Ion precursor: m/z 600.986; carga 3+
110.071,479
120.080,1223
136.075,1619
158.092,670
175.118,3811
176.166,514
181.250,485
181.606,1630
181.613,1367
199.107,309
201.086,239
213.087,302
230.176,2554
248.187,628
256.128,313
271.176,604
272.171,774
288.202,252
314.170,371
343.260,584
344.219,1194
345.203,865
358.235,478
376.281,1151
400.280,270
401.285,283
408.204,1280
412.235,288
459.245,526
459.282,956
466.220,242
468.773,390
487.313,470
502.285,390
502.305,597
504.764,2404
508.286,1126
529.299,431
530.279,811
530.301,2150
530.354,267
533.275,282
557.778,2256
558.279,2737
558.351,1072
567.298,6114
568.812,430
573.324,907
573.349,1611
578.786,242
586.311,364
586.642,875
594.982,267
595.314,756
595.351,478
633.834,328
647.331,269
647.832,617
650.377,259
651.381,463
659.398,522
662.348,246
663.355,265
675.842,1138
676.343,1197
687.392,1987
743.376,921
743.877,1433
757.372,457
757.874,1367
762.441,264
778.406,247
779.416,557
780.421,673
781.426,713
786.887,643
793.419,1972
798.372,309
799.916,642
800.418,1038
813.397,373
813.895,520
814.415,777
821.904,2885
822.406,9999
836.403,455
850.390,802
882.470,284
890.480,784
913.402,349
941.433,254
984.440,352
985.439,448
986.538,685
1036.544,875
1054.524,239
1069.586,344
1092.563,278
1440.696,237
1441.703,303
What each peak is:
175.12,y1
288.20,y2
508.29,y4
793.42,y7
557.78,y10++
757.87,y14++
459.28,b3
558.35,b4
687.39,b5
158.09,y1-NH3
271.18,y2-NH3
913.40,y8-NH3
984.44,y9-NH3
594.98,prec-H2O+++
314.17,internal ELA
136.08,Imm-Y
558.28,y10++ isotope
Proposed peptide: (tmt)-GATVELADGVEGYLR with a sodium ion in place of a proton (+21.982 Da) (unlocalised)
Match confidence: 90%
Taxon: Escherichia coli
Observed mass: 1799.936 Da

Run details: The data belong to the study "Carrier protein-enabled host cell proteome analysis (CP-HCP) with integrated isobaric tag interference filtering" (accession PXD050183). The biological material was derived from Escherichia coli. The study tests how a high-abundance recombinant protein (BSA) interferes with quantification of E. coli host cell proteins in TMT-multiplexed carrier-proteome experiments. It compares MS2 and MS3 (SPS with real-time search) acquisition methods and introduces an interference detection channel to flag co-isolation and co-fragmentation. Recorded for this sample: strain: DH5-alpha; material: cell lysate digest; medium: LB broth. Proteolytic enzyme: trypsin. Instrument: Orbitrap Fusion; fragmentation: HCD.